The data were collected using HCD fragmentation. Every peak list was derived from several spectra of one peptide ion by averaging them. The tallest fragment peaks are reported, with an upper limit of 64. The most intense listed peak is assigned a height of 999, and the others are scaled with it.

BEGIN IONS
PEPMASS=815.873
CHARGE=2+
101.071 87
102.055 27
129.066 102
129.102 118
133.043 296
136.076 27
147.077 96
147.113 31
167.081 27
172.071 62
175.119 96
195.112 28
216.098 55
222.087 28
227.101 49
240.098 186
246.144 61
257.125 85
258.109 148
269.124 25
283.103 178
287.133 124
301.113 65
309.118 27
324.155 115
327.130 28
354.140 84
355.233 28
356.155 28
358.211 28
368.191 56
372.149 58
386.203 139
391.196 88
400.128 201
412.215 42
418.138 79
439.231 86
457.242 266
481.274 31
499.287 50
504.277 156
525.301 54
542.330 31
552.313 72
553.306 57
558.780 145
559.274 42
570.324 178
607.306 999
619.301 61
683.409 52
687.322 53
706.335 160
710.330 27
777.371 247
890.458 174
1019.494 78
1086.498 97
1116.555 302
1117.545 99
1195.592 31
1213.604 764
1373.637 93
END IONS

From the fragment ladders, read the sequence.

Precursor m/z 815.873 at 2+ works out to 1629.731 Da neutral mass.

y series, read from the C-terminus, starting from water plus a proton (19.018):
y1 175.119: +156.101 = R
y3 391.196: +216.077 = a gap, perhaps C + L/I, or D + T, or E + S
y4 504.277: +113.081 = L/I
y5 619.301: +115.024 = D
y6 706.335: +87.034 = S
y7 777.371: +71.036 = A
y8 890.458: +113.087 = L/I
y9 1019.494: +129.036 = E
y10 1116.555: +97.061 = P
y11 1213.604: +97.049 = P
y 1373.637: +160.033 = a gap, perhaps C + G
The last y ion falls 257.10 short of MH+, which corresponds to a gap, perhaps A + W, or E + Q

b ions: N-terminus first, starting mass one proton (1.007):
b2 258.109: +257.102 = a gap, perhaps A + W, or E + Q
b 418.138: +160.029 = a gap, perhaps C + G

These singly charged ions give only part of the sequence: [gap 257.102][gap 160.029]PPELASDL[gap 216.077]R. Leu and Ile weigh the same, so both are written L.

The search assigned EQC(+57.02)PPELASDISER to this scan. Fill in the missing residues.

- EQ: calculated 257.101, observed 257.102
- C(+57.02): calculated 160.031, observed 160.029
- SE: calculated 216.075, observed 216.077
The whole peptide comes to 1629.730 Da, against 1629.731 measured.

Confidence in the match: confident
Fragment assignments: y11 2+ (607.306) | y11 (1213.604) | y10 (1116.555) | C(cam) immonium (133.043) | y7 (777.371) | b3-H2O (400.128) | b2-H2O (240.098) | y8 (890.458) | y6 (706.335) | y4 (504.277) | b2 (258.109) | y10 2+ (558.780) | y2-NH3 (287.133) | internal PPE (324.155) | y10 13C (1117.545) | y1 (175.119) | y12 (1373.637) | y3 (391.196) | Q immonium (101.071) | b3 (418.138) | y9 (1019.494) | y5 (619.301) | y12 2+ (687.322) | internal PE (227.101) | y10 2+ 13C (559.274) | y11-H2O (1195.592) | internal PP (195.112) | a1 (102.055)